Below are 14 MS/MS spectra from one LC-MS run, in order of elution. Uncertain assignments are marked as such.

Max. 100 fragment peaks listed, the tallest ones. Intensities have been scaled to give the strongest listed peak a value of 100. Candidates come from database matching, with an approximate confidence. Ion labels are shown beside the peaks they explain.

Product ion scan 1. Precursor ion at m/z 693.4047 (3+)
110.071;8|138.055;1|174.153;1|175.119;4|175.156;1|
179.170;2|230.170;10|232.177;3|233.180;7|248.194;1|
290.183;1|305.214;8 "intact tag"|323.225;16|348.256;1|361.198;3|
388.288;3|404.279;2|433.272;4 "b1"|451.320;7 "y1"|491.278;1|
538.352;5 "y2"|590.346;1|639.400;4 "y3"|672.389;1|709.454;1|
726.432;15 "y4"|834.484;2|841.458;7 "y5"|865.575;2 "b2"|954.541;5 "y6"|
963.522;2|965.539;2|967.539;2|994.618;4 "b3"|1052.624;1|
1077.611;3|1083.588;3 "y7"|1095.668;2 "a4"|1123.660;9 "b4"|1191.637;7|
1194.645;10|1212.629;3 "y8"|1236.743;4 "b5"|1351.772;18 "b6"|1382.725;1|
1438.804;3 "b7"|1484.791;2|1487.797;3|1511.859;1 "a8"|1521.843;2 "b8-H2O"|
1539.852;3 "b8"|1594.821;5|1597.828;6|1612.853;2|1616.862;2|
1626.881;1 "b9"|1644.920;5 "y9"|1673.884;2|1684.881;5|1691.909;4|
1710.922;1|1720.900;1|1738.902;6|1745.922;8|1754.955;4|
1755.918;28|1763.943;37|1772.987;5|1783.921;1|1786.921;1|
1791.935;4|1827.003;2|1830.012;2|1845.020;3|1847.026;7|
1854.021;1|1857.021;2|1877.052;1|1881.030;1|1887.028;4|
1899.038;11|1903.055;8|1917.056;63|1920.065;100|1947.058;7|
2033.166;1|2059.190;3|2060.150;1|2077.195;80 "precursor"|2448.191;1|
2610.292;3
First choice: (+304.21)-QK(+304.21)EELDSTSK(+304.21) with an M+1 precursor
Match confidence: 99%
Could also be: nothing close
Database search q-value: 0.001
Protein's organism: Rattus norvegicus

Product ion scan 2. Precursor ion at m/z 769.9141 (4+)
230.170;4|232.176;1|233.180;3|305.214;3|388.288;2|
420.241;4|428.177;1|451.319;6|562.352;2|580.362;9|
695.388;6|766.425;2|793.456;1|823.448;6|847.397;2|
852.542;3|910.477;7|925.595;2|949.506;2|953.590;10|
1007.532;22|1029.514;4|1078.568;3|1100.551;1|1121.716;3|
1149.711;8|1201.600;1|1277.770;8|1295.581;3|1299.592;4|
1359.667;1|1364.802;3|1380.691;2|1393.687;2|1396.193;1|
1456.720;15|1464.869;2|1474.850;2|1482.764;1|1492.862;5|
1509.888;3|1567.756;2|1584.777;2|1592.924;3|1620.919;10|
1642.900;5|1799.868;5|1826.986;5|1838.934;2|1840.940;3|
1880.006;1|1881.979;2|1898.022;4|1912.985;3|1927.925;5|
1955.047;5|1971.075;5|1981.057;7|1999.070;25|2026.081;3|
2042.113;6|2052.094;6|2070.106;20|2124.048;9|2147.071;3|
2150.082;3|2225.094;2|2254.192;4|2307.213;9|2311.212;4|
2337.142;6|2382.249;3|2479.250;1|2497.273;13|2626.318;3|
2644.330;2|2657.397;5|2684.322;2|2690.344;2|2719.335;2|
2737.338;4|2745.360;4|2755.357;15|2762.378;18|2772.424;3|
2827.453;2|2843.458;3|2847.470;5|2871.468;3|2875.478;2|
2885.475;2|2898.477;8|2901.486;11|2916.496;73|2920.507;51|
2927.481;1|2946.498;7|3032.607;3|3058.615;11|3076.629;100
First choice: no reliable match

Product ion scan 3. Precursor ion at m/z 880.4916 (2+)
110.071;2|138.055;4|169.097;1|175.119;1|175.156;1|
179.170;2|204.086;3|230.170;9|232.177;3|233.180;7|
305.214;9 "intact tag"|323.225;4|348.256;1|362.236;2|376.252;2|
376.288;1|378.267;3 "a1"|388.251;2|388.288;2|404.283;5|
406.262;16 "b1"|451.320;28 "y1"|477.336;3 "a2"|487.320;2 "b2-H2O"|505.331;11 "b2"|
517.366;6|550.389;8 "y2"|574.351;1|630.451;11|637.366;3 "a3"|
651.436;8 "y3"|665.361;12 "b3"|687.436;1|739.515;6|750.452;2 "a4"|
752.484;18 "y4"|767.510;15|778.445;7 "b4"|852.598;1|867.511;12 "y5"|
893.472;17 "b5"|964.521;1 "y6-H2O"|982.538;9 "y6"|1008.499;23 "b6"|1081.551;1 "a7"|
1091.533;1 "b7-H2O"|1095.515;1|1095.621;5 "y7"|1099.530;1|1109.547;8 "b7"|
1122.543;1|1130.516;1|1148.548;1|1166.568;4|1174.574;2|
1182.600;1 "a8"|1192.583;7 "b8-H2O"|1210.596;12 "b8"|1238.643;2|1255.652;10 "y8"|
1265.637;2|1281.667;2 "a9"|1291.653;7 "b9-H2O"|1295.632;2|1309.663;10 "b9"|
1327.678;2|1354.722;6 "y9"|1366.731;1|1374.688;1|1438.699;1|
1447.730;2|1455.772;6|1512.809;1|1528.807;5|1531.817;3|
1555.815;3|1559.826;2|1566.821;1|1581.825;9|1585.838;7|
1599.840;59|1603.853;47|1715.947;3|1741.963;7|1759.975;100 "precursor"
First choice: (+304.21)-TVC(+57.02)LDDTTVK(+304.21)
Match confidence: 99%
Could also be: nothing close
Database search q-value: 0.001

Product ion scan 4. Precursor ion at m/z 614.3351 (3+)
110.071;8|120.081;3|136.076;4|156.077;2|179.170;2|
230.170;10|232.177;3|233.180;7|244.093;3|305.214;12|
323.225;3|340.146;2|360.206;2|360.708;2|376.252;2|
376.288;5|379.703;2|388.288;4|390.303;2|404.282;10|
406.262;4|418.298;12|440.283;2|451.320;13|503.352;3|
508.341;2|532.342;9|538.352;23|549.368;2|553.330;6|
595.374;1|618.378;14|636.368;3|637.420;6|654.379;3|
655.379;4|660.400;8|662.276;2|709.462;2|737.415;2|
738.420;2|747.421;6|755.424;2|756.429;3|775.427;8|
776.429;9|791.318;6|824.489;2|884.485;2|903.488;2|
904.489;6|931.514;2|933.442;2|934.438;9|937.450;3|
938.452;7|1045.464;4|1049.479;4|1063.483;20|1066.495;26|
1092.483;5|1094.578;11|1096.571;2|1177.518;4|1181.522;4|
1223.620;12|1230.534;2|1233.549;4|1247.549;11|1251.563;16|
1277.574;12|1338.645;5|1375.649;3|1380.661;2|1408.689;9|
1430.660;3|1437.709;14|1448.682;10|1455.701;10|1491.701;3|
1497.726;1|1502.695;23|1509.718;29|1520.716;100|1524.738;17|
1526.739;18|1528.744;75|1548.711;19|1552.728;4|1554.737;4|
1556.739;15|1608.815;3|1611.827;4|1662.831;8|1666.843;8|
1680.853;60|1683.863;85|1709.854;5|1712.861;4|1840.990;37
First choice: none found

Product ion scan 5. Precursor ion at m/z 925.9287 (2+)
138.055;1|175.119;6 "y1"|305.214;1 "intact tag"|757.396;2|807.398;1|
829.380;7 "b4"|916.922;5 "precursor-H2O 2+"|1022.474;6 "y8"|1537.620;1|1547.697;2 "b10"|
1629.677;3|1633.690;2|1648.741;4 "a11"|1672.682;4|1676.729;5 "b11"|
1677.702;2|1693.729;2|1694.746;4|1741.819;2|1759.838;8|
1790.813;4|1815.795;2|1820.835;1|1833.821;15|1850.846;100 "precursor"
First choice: (+304.21)-LC(+57.02)NDLMSC(+57.02)VQER and a sodium ion in place of a proton (+21.982 Da), position not fixed by the fragments
Match confidence: 40%
Could also be: none of these, probability 60%

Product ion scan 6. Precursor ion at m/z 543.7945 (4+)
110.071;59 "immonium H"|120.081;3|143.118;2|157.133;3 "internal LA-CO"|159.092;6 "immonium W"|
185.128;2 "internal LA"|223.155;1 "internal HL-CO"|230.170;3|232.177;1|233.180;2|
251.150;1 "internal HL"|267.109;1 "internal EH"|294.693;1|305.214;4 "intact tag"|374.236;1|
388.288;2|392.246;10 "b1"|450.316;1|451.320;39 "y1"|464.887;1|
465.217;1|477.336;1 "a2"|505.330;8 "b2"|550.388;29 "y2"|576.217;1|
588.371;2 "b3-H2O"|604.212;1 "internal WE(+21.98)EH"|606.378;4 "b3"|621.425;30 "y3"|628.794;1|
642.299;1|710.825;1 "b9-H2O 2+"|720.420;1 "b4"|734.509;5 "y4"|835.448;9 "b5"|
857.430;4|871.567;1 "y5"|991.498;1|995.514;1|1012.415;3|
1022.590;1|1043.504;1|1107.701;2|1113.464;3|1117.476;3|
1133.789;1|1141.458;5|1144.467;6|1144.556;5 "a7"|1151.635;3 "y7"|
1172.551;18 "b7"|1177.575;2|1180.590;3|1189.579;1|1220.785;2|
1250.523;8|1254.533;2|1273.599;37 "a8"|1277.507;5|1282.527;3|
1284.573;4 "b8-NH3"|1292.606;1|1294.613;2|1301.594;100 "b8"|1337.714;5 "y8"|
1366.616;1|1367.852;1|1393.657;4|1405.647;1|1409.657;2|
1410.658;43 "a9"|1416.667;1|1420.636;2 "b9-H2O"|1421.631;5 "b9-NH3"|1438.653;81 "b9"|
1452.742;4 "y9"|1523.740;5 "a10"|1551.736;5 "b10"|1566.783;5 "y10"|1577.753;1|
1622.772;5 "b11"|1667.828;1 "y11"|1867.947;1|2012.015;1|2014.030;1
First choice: (+304.21)-SLTNDWEEHLAVK(+304.21) plus a sodium ion in place of a proton (+21.982 Da), site not determined
Match confidence: 90%
Could also be: nothing close

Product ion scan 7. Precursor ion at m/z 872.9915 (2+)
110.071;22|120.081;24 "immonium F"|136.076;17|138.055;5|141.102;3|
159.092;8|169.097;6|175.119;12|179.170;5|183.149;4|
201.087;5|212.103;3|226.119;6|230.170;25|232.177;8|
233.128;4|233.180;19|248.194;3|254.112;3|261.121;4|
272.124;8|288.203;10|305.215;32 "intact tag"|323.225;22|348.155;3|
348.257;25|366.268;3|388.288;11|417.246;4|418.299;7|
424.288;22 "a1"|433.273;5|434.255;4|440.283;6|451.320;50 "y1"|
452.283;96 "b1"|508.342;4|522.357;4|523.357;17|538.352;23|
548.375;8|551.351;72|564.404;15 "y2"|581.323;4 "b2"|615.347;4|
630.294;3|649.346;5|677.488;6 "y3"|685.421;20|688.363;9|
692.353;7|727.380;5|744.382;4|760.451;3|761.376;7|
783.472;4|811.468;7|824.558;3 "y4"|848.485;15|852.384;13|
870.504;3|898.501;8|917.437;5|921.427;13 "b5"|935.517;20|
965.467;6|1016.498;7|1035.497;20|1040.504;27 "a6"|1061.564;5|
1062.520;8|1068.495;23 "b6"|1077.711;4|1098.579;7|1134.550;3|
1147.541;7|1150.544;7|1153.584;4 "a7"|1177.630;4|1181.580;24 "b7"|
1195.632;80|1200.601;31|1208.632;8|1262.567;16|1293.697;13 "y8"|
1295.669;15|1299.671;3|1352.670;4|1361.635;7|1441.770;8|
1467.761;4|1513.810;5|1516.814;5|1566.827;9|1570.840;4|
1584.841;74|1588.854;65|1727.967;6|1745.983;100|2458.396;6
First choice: (+304.21)-FED(-18.01)ENFILK(+304.21)
Match confidence: 50%
Could also be: (+304.21)-FEDE(-18.01)NFILK(+304.21), probability 40%; none of these, probability 10%

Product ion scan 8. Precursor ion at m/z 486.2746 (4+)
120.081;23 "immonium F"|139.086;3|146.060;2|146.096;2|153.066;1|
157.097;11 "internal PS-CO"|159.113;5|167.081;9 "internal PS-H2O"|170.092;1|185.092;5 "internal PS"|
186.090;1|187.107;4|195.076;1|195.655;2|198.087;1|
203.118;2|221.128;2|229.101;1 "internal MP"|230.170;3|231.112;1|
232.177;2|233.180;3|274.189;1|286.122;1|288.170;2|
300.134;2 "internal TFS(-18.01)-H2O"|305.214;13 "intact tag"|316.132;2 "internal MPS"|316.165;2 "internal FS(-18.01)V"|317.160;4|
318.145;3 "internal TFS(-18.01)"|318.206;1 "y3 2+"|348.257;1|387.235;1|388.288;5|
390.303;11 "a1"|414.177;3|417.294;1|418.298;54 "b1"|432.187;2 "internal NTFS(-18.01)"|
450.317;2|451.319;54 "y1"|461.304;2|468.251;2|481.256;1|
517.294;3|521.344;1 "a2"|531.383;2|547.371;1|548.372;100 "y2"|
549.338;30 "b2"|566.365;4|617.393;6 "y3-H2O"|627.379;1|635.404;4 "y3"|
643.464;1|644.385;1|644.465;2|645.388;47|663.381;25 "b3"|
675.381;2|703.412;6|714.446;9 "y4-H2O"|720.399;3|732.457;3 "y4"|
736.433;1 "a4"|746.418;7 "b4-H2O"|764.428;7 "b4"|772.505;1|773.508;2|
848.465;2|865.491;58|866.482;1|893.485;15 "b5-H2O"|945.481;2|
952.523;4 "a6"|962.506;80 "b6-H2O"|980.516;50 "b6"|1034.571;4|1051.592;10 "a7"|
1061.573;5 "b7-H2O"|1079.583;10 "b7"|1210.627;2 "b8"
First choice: (+304.21)-IMNTFS(-18.01)VMPSPK(+304.21)
Match confidence: 75%
Could also be: (+304.21)-IMNT(-18.01)FSVMPSPK(+304.21), probability 10%; none of these, probability 15%

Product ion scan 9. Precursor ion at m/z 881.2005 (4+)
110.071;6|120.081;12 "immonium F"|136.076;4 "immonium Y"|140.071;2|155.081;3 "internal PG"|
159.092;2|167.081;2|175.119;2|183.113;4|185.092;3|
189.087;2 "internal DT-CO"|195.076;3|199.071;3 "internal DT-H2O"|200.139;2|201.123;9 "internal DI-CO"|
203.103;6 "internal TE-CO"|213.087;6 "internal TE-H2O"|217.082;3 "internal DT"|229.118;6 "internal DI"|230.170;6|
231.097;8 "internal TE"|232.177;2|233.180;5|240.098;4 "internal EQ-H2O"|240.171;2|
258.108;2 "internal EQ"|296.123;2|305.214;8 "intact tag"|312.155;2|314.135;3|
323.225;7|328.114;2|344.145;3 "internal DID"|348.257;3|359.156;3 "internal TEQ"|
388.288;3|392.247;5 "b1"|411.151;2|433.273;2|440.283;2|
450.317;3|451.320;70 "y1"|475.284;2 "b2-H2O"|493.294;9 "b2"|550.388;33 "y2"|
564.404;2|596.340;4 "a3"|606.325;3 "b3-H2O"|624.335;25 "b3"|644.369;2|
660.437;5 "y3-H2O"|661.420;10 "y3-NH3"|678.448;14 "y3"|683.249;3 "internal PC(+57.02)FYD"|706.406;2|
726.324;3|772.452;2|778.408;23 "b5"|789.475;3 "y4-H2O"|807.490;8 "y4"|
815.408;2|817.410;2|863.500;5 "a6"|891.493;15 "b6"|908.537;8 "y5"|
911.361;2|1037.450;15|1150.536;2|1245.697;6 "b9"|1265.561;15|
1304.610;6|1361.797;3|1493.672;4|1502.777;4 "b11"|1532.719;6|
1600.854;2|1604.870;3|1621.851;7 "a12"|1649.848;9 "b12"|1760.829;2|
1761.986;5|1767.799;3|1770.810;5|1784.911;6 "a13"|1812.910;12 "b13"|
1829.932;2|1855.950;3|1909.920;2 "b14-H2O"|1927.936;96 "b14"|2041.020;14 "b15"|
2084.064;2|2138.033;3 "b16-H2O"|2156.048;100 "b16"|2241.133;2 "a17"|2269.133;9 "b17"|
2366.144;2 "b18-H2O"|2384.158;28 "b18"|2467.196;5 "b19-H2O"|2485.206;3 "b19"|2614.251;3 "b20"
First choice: (+304.21)-STMPGLPTRPC(+57.02)FYDIDLDTETEQVK(+304.21)
Match confidence: 99%
Could also be: nothing close
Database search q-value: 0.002
Protein's organism: Rattus norvegicus

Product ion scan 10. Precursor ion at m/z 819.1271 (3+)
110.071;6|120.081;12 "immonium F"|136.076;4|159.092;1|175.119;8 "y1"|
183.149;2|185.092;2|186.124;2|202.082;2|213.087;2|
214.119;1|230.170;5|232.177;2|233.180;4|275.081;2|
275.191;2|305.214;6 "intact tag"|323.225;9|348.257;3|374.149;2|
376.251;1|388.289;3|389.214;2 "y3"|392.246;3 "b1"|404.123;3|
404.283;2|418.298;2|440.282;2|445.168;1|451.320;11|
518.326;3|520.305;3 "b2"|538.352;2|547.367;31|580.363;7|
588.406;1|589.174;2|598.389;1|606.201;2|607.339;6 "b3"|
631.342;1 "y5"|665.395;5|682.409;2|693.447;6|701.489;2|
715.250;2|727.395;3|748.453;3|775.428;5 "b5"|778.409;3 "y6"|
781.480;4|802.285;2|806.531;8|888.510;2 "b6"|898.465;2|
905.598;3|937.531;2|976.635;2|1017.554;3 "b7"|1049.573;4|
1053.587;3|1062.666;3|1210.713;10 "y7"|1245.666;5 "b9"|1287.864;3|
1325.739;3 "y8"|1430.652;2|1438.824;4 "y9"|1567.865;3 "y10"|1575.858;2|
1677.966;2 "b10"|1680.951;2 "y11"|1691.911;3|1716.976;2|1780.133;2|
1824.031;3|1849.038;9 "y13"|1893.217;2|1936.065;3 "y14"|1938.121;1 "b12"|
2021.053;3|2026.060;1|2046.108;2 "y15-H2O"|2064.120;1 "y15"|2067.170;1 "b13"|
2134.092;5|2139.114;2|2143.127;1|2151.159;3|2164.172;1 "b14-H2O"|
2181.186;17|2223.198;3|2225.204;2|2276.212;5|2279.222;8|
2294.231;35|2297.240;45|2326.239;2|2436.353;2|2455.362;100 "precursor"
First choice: (+304.21)-SQSPALELDK(+304.21)FLEDVR
Match confidence: 99%
Could also be: nothing close
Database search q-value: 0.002
Protein's organism: Rattus norvegicus

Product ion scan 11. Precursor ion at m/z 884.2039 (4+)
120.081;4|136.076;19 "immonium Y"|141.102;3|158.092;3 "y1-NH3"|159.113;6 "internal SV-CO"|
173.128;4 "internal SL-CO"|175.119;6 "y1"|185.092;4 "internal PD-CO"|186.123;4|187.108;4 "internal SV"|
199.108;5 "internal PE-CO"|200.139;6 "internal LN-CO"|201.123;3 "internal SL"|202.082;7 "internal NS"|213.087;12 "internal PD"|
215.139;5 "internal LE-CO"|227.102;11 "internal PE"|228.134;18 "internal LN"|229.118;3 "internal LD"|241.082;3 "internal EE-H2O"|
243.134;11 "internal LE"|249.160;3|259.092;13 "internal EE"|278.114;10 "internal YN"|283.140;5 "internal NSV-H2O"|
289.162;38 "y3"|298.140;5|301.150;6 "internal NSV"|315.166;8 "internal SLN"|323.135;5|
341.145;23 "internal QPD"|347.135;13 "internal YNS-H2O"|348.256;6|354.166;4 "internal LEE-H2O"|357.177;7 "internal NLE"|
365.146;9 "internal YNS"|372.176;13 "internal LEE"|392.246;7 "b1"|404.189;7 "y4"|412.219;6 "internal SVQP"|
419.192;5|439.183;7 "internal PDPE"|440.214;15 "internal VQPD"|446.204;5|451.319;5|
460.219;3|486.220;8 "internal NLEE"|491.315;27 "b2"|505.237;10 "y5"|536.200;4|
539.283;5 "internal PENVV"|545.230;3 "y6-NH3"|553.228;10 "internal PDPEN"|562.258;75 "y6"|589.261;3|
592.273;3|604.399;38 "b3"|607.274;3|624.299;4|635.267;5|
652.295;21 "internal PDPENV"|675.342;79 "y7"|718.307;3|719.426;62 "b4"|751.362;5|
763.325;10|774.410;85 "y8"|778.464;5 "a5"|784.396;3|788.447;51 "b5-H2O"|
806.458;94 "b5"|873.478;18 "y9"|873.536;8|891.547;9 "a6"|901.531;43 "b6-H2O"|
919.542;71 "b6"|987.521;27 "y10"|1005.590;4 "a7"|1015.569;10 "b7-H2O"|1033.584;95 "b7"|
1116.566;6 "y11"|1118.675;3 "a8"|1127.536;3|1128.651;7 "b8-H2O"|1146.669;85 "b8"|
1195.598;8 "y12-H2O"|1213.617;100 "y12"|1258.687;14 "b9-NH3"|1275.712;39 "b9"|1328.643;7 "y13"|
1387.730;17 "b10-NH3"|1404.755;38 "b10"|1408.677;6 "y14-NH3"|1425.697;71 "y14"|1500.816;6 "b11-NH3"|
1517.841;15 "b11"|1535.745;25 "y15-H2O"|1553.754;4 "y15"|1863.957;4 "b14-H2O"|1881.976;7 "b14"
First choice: (+304.21)-SVLDSLNLEEIYNSVQPDPENVVLGTDGGR
Match confidence: 99%
Could also be: nothing close
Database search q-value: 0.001
Protein's organism: Rattus norvegicus

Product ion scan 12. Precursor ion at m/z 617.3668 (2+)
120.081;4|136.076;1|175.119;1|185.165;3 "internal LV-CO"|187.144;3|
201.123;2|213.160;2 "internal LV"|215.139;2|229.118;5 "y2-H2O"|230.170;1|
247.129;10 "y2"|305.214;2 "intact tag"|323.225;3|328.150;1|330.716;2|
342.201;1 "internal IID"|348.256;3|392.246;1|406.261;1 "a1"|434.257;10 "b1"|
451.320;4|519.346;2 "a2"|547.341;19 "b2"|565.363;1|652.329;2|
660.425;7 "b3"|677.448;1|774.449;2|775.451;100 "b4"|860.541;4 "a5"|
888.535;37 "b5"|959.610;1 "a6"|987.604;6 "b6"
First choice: (+304.21)-EIIDLVLD
Match confidence: 99%
Could also be: nothing close
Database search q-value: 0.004

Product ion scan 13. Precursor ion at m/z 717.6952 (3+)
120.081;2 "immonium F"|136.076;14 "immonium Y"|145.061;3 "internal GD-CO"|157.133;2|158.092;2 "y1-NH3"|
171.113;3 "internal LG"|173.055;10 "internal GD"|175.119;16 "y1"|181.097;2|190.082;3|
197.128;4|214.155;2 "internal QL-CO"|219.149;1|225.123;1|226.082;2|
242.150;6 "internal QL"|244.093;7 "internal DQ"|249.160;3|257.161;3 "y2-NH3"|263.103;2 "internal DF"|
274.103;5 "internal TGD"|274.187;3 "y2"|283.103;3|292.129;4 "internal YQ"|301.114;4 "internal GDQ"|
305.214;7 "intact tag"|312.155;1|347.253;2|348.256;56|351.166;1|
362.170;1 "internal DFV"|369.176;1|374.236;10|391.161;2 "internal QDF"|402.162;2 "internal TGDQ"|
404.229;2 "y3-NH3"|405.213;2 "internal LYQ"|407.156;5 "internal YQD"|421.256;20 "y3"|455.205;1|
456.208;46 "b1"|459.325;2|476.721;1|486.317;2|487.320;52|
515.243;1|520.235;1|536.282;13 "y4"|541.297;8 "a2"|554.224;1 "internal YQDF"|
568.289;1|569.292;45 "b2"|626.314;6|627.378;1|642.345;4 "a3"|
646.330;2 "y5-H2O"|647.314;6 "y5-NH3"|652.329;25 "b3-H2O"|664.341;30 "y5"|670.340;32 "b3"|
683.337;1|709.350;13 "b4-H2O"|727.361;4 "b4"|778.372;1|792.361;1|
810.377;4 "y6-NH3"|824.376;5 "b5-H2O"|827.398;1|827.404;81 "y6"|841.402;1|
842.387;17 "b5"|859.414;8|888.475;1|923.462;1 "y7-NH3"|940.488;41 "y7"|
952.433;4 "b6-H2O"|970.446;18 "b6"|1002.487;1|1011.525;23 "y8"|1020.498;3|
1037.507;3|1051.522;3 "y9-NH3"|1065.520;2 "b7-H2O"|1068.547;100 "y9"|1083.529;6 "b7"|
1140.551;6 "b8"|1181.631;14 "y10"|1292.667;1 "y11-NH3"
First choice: (+304.21)-C(+47.98)ITGDQLGALYQDFVR
Match confidence: 90%
Could also be: nothing close
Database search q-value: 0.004
Protein's organism: Rattus norvegicus

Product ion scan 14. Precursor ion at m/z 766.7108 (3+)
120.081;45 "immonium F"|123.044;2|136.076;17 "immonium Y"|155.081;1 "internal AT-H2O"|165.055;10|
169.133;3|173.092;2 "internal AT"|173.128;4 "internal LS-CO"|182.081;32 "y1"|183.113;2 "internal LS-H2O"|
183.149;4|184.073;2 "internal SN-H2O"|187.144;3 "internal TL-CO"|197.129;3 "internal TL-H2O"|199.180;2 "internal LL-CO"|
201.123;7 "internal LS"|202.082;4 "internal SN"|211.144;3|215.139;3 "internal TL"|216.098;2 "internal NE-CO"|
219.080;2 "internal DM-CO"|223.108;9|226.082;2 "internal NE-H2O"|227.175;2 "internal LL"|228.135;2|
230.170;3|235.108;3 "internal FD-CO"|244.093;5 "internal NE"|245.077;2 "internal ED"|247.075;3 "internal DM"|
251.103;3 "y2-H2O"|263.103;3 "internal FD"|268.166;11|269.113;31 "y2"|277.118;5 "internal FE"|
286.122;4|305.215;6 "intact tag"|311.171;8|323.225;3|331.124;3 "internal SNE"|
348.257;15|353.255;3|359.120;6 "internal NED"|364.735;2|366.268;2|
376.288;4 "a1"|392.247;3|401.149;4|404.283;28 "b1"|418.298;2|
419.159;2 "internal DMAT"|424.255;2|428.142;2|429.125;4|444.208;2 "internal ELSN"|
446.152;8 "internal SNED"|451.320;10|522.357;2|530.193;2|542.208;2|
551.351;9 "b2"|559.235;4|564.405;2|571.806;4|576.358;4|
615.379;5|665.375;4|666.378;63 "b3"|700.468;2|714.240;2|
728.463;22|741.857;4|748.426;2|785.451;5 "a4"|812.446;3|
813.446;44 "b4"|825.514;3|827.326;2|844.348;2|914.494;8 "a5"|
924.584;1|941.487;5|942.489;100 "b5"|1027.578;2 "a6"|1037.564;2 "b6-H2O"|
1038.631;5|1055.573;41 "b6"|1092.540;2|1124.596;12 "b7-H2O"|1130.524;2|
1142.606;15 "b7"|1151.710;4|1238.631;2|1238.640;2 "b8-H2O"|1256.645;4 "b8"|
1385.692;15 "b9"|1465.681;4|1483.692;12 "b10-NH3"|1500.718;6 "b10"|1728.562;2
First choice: (+304.21)-VFDFELSNEDMATLLSY
Match confidence: 99%
Could also be: nothing close
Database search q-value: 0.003

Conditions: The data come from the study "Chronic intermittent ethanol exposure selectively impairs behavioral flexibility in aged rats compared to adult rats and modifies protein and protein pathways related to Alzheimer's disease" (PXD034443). Organism: Rattus norvegicus. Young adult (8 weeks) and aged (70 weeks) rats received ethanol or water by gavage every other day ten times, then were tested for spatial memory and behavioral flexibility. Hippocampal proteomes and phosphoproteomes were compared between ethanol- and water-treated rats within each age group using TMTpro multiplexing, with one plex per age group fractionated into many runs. Recorded for this sample: material: hippocampus; time: aged (70 weeks old at start); tmt mix: ethanol gavage and water gavage rats; fraction: 24. Proteins were proteolysed with trypsin. These spectra were measured on Q Exactive HF.